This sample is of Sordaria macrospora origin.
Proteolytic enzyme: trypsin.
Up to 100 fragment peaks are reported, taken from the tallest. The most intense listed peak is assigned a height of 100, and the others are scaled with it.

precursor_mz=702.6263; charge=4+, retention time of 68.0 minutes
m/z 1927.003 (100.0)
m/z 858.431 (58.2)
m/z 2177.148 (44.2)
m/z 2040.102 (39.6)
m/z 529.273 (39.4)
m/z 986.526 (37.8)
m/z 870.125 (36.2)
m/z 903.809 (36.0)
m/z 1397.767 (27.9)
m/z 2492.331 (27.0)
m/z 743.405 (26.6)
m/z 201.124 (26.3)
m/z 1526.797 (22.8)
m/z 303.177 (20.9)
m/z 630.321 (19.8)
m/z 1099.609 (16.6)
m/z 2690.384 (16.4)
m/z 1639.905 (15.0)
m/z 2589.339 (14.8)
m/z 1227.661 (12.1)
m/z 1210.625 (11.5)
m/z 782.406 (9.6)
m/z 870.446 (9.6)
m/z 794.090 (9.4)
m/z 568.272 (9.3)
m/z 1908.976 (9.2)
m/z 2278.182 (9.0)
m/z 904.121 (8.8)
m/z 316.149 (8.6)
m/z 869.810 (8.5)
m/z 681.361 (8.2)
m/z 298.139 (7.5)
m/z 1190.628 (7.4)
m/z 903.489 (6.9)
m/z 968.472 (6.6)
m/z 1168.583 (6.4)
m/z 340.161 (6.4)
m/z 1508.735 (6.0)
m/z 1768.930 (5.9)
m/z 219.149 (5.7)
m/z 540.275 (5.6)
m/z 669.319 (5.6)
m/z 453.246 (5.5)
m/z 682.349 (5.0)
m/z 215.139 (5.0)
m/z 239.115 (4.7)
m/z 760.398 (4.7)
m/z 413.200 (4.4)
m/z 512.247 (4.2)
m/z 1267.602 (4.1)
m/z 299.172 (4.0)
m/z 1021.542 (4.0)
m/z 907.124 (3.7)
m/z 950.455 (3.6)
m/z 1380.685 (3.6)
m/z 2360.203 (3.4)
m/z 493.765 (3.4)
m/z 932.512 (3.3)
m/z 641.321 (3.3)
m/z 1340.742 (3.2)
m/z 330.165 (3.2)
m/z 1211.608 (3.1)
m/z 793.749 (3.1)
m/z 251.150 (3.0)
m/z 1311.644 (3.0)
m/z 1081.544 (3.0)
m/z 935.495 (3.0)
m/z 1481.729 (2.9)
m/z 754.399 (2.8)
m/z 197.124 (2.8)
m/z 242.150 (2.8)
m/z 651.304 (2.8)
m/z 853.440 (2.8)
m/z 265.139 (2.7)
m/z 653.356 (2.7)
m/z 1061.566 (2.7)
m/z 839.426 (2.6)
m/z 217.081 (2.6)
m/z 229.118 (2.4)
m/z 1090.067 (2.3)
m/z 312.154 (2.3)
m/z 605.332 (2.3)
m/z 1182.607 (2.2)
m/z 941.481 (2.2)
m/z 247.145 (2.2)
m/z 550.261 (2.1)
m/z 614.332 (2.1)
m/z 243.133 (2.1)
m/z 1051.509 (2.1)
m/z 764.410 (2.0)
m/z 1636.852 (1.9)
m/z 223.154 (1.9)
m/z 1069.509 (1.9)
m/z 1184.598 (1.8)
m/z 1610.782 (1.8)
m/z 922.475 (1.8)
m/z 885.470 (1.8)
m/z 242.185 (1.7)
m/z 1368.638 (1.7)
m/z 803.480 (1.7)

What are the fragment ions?
y2 +QR at 303.177; y4 +PE at 529.273; y4 2+ at 265.139; y5 +T at 630.321; y6 +L at 743.405; y7 +D at 858.431; y8 +K at 986.526; y8 2+ at 493.765; y9 +L at 1099.609; y10 +Q at 1227.661; y10 2+ at 614.332; y11 +L at 1340.742; y12 +G at 1397.767; y13 +E at 1526.797; y14 +I at 1639.905; y15 +E at 1768.930; y16 2+ +T at 935.495; y17 +G at 1927.003; y18 +I at 2040.102; y19 +H at 2177.148; y20 +T at 2278.182; y21 3+ +T at 793.749; y22 +L at 2492.331; y24 3+ +TD at 903.489; b2 +VT at 201.124; b3 +D at 316.149; b11 at 1168.583; b21 3+ at 760.398; y4-NH3 at 512.247; y10-NH3 at 1210.625; y10-H2O 2+ at 605.332; y17-H2O at 1908.976; y23-H2O at 2589.339; y24-H2O at 2690.384; b3-H2O at 298.139; b10-H2O at 1021.542; internal LT at 215.139; internal TD at 217.081; internal HI-CO at 223.154; internal DL at 229.118; internal TH at 239.115; internal LQ at 242.150; internal LK at 242.185; internal EI at 243.133; internal HI at 251.150; internal GLQ at 299.172; internal TDL-H2O at 312.154; internal TDL at 330.165; internal TTH at 340.161; internal LTTH at 453.246

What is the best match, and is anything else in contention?
VTDLTTHIGTEIEGLQLKDLTPEQR 99%

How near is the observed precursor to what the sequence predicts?
Taking 702.6251 as the calculated m/z, the error equals +1.7 ppm.